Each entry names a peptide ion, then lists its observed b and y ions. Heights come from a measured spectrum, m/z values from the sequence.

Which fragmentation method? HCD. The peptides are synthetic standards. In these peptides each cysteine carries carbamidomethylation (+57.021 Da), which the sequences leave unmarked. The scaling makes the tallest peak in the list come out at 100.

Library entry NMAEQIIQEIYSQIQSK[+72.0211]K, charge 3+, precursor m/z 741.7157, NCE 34
147.113;13 "y1"
246.091;41 "b2"
317.128;29 "b3"
338.205;3 "y5++"
347.229;24 "y2"
402.235;3 "y6++"
434.261;62 "y3"
446.170;19 "b4"
527.282;6 "y8++"
562.320;43 "y4"
574.229;34 "b5"
675.404;50 "y5"
687.313;63 "b6"
800.397;26 "b7"
803.462;20 "y6"
890.494;87 "y7"
928.456;10 "b8"
1053.557;100 "y8"
1057.498;32 "b9"
1166.642;22 "y9"
1170.582;6 "b10"
1295.684;18 "y10"
1423.743;10 "y11"
1536.827;4 "y12"

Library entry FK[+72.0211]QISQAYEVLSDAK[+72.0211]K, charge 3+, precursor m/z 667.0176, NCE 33
147.113;15 "y1"
295.171;2 "b4++"
338.687;5 "b5++"
347.229;42 "y2"
348.192;27 "b2"
402.716;8 "b6++"
418.266;38 "y3"
438.235;30 "b7++"
476.250;37 "b3"
519.766;6 "b8++"
533.293;28 "y4"
584.288;2 "b9++"
589.334;29 "b4"
620.325;100 "y5"
676.366;8 "b5"
733.409;87 "y6"
804.425;17 "b6"
832.477;53 "y7"
875.462;60 "b7"
961.520;41 "y8"
1038.526;6 "b8"
1124.583;15 "y9"
1167.568;10 "b9"
1195.620;5 "y10"
1266.636;2 "b10"

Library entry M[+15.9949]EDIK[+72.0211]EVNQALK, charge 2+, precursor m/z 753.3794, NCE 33
147.113;19 "y1"
260.197;17 "y2"
277.085;53 "b2"
331.234;16 "y3"
392.112;82 "b3"
459.293;16 "y4"
501.285;8 "y8++"
505.196;16 "b4"
573.336;41 "y5"
672.404;36 "y6"
801.446;62 "y7"
834.355;8 "b6"
1001.563;100 "y8"
1114.647;22 "y9"
1229.674;37 "y10"

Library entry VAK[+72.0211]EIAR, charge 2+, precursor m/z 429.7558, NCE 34
171.113;13 "b2"
175.119;25 "y1"
246.156;13 "y2"
344.703;12 "y5++"
359.240;30 "y3"
371.229;7 "b3"
380.222;4 "y6++"
488.283;71 "y4"
500.271;1 "b4"
688.399;87 "y5"
759.436;100 "y6"

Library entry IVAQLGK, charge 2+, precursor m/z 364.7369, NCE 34
147.113;20 "y1"
204.134;62 "y2"
213.160;47 "b2"
223.142;4 "y4++"
317.218;32 "y3"
615.382;100 "y6"